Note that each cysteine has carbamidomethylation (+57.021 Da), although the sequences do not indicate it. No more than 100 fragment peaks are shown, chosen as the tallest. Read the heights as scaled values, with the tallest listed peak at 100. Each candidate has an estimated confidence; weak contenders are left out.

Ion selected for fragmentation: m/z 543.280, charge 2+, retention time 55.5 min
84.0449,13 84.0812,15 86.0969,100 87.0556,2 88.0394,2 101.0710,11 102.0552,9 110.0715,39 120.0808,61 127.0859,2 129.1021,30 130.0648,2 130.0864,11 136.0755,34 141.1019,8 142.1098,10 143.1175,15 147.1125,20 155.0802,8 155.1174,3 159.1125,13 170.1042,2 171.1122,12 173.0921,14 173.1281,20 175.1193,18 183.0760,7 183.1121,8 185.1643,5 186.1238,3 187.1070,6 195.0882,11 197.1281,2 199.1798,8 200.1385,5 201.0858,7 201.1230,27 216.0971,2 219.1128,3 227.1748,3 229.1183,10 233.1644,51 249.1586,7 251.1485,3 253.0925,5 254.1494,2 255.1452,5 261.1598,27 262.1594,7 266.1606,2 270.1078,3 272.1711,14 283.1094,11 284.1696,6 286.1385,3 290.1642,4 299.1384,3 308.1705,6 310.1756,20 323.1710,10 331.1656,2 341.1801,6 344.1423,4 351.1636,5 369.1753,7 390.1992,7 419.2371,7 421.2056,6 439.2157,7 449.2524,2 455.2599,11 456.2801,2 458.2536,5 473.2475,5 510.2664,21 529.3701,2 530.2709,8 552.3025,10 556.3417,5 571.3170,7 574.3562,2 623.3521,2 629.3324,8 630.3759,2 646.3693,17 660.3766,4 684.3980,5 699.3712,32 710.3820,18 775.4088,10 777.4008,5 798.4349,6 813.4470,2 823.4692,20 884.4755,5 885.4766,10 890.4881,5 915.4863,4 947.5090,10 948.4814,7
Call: EASVFLEYK (very high, 99%)
Modified residues: none
Chemical formula: C51H76N10O16
Calculated mass: 1084.5441 Da
Cleavages seen: 7 of 8
Residues whose order the peaks leave open: E1-A2
Ions assigned:
84.04 imm(E-H2O)
84.08 imm(K-NH3)
86.10 imm(L/I)
102.06 a1
120.08 imm(F)
129.10 y1-H2O
130.09 y1-NH3
136.08 imm(Y)
147.11 y1
173.09 a2
183.08 b2-H2O
201.09 b2
270.11 b3-H2O
310.18 y2
341.18 y5-H2O 2+
369.18 b4-H2O
390.20 int(FLE)
421.21 y3-H2O
439.22 y3
552.30 y4
629.33 b6-H2O
699.37 y5
798.43 y6
885.48 y7

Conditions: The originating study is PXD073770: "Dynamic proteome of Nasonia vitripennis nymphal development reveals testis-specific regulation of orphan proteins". Taxon: Nasonia vitripennis. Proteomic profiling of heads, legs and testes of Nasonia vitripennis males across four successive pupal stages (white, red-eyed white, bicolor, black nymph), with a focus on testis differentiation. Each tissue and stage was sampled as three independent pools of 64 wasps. The proteins were cleaved with trypsin. Spectrometer: Q Exactive HF.